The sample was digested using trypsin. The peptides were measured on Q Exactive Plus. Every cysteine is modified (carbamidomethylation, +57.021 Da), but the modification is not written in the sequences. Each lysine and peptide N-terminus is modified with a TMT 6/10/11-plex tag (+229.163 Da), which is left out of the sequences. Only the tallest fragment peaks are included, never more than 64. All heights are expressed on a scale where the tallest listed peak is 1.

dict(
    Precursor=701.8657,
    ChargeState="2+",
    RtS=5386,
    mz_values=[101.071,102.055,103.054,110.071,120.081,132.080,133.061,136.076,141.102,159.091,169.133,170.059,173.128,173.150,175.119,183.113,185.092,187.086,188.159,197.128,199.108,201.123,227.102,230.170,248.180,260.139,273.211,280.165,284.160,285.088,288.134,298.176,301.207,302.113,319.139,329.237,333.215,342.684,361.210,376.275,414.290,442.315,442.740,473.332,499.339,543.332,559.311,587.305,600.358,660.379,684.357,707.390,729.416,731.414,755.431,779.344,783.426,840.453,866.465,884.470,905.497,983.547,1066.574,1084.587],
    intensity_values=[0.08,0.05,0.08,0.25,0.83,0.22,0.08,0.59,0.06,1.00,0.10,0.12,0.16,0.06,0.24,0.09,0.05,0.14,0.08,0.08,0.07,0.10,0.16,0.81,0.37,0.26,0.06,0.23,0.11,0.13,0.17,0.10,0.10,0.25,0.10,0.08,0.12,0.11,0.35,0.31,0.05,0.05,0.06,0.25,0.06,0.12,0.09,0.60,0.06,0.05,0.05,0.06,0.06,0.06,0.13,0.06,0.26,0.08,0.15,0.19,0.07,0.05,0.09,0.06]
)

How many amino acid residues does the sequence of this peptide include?
The peptide has 10 residues.

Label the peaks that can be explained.
133.061 -> y1 +N, 319.139 -> y2 +W, 361.210 -> b1 +M, 587.305 -> b3 +PE, 684.357 -> b4 +P, 783.426 -> b5 +V, 884.470 -> b6 +T, 983.547 -> b7 +V, 1084.587 -> b8 +T, 302.113 -> y2-NH3, 866.465 -> b6-H2O, 1066.574 -> b8-H2O, 333.215 -> a1, 559.311 -> a3, 755.431 -> a5, 280.165 -> PVT-H2O internal, 298.176 -> PVT internal, 102.055 -> Imm-E, 159.091 -> Imm-W, 230.170 -> cleaved tag

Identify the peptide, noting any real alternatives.
MPEPVTVTWN
Estimated confidence: 0.99

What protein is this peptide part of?
Ig-like domain-containing protein (A0A3Q1M3L6), residues 59 to 68 (shared; other genes: 4).

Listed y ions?
y1 and y2.

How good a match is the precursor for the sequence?
The calculated m/z comes out at 701.8655, for an error of +0.2 ppm.

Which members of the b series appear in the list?
b1, b3, b4, b5, b6, b7 and b8.